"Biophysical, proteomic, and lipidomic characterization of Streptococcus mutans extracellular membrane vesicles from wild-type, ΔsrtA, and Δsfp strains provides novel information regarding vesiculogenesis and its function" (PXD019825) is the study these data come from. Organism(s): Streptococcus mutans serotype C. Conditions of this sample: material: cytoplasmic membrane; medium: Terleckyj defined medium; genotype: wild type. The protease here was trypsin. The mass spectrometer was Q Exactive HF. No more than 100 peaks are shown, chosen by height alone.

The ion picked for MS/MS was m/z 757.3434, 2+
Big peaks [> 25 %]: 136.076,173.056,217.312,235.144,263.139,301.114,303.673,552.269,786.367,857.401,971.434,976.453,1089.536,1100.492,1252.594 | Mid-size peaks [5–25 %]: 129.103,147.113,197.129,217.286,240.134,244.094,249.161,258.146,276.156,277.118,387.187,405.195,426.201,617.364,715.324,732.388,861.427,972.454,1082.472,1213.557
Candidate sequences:
1. GDQLENAAYFEEK [very strong]
Mods: none | Calculated monoisotopic mass: 1512.6733 Da | Precursor mass error: -0.7 ppm | Matched intensity: 54% | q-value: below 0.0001 | Species: Streptococcus mutans | Precursor neutral mass: 1512.672 Da
Peak labels: 147.113 y1 +K; 276.156 y2 +E; 405.195 y3 +E; 552.269 y4 +F; 715.324 y5 +Y; 786.367 y6 +A; 857.401 y7 +A; 971.434 y8 +N; 1100.492 y9 +E; 1213.557 y10 +L; 173.056 b2 +GD; 301.114 b3 +Q; 129.103 y1-H2O; 258.146 y2-H2O; 387.187 y3-H2O; 1082.472 y9-H2O; 244.094 DQ internal; 277.118 FE internal; 136.076 imm(Y)
Probable co-eluting peptide: VYYLDEDSGQVVK, 2+, precursor 757.87. Ions: 263.139 b2; 426.201 b3; 617.364 y6; 732.388 y7; 861.427 y8; 976.453 y9; 1089.536 y10